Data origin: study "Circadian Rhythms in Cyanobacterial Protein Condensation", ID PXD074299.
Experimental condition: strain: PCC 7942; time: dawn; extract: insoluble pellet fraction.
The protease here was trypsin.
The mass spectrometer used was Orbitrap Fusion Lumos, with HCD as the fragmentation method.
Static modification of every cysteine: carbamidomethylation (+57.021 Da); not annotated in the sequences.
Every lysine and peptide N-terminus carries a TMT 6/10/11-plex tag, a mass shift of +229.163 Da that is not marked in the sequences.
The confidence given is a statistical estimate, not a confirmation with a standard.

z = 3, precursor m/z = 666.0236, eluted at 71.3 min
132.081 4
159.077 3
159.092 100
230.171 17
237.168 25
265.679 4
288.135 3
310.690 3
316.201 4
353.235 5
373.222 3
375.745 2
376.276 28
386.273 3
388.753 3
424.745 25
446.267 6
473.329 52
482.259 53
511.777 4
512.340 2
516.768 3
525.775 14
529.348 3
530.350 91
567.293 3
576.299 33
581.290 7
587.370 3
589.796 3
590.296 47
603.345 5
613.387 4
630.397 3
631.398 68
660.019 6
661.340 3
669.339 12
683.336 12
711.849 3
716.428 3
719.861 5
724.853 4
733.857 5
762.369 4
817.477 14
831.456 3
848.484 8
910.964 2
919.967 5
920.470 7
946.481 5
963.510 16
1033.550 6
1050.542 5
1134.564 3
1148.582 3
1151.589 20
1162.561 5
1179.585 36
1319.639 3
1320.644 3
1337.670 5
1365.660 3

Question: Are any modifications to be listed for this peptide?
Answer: No modifications to list.

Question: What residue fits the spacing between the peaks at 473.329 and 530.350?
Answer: The gap comes to 57.021. The residue that fits is glycine (G), residue mass 57.021.

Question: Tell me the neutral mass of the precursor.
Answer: It is 1995.049 Da, since (m/z − 1.00728) × 3 gives that value.

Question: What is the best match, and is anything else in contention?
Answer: RFSIDDSEWTGPK, probability 99%

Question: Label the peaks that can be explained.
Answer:
376.276: y1+
473.329: y2+
237.168: y2++
530.350: y3+
265.679: y3++
631.398: y4+
316.201: y4++
817.477: y5+
1033.550: y7+
1148.582: y8+
386.273: b1+
310.690: b3++
848.484: b5+
424.745: b5++
963.510: b6+
482.259: b6++
1050.542: b7+
525.775: b7++
1179.585: b8+
590.296: b8++
1365.660: b9+
683.336: b9++
733.857: b10++
762.369: b11++
512.340: y3-H2O+
613.387: y4-H2O+
603.345: b3-NH3+
716.428: b4-NH3+
831.456: b5-NH3+
946.481: b6-NH3+
516.768: b7-H2O++
1162.561: b8-NH3+
581.290: b8-H2O++
724.853: b10-H2O++
1151.589: a8+
1337.670: a9+
660.019: p-H2O+++
159.077: internal TG
288.135: internal WT
159.092: immonium W
230.171: intact tag

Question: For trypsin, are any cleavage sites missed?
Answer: Yes: after R1 (1 in all).

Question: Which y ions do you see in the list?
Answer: y1, y2, y3, y4, y5, y7 and y8.

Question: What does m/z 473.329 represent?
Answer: The peak at m/z 473.329 is y2+: the last 2 residues (PK), charge 1+.